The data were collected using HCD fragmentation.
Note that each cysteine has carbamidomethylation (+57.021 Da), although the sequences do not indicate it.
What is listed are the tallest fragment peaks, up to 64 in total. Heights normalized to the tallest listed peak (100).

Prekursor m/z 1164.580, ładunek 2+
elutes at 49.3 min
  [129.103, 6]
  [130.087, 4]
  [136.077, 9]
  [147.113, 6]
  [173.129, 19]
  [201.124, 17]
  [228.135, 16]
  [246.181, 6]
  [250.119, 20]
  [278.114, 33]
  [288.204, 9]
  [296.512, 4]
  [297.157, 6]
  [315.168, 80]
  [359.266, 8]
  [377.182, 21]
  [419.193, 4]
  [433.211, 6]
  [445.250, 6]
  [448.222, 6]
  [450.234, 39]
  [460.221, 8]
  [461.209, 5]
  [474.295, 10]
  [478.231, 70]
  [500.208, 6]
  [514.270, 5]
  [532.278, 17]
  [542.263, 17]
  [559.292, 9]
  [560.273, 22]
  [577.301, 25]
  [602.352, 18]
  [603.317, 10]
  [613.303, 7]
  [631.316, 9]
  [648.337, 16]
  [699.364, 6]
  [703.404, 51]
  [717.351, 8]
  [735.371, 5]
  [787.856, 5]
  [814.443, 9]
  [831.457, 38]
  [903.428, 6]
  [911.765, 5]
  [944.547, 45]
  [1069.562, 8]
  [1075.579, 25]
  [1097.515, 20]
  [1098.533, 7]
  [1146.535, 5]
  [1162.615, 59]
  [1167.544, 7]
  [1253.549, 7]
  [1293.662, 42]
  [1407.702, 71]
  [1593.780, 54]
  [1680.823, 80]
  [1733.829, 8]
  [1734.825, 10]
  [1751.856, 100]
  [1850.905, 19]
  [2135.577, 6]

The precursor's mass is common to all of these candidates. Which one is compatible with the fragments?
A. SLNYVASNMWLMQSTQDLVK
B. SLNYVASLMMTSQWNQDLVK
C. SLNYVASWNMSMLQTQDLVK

C, peptide SLNYVASWNMSMLQTQDLVK.

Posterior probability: 99%
Identified fragments: y1-H2O 129.103; y1-NH3 130.087; Imm-Y 136.077; y1 147.113; a2 173.129; b2 201.124; internal LN 228.135; y2 246.181; internal NY-CO 250.119; internal NY 278.114; b3-H2O 297.157; b3 315.168; y3 359.266; internal NYV 377.182; internal NYVA 448.222; a4 450.234; b4-H2O 460.221; b4-NH3 461.209; y4 474.295; b4 478.231; b5-H2O 559.292; b5-NH3 560.273; b5 577.301; y5 602.352; b6-NH3 631.316; b6 648.337; y6 703.404; b7-H2O 717.351; b7 735.371; y7-NH3 814.443; y7 831.457; b8-H2O 903.428; y8 944.547; y9 1075.579; y10 1162.615; b11 1253.549; y11 1293.662; y12 1407.702; y13 1593.780; y14 1680.823; y15-H2O 1733.829; y15-NH3 1734.825; y15 1751.856; y16 1850.905